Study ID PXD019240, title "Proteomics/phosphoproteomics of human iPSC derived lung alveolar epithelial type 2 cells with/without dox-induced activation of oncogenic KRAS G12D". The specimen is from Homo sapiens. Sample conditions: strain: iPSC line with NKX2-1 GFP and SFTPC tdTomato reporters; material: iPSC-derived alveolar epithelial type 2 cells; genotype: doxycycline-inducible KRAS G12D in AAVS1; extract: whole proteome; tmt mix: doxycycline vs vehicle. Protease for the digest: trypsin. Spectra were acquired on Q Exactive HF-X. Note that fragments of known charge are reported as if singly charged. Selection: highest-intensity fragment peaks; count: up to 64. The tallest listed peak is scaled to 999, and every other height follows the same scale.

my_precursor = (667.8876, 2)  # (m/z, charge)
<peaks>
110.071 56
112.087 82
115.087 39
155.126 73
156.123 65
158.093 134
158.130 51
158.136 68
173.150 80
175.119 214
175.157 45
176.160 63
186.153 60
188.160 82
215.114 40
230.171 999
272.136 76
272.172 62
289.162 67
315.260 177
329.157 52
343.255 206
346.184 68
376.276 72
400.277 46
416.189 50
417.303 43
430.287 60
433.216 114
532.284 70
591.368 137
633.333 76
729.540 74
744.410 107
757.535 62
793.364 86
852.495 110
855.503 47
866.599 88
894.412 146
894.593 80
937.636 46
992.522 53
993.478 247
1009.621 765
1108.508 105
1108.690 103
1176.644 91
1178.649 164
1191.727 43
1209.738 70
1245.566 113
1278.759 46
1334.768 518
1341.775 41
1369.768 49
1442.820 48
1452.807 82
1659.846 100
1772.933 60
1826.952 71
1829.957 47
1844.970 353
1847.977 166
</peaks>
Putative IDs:
* (+229.16)-LSAQDSQK(+229.16) | 90%
Mods: a TMT 6/10/11-plex tag on the N-terminus and a TMT 6/10/11-plex tag on K8; Elemental formula: C51[13C]8H101N13[15N]2O19; Calculated monoisotopic mass: 1333.7607 Da; Error: -0.1 ppm; Share of listed intensity explained: 30%; Bond coverage: 4 of 7; Neutral mass: 1333.761 Da; Order not shown by the fragments: A3-D5, S6-Q7
Identified fragments:
- 376.276: y1
- 591.368: y3
- 992.522: y7
- 343.255: b1
- 430.287: b2
- 744.410: b5
- 315.260: a1
- 1334.768: p
- 230.171: tag ion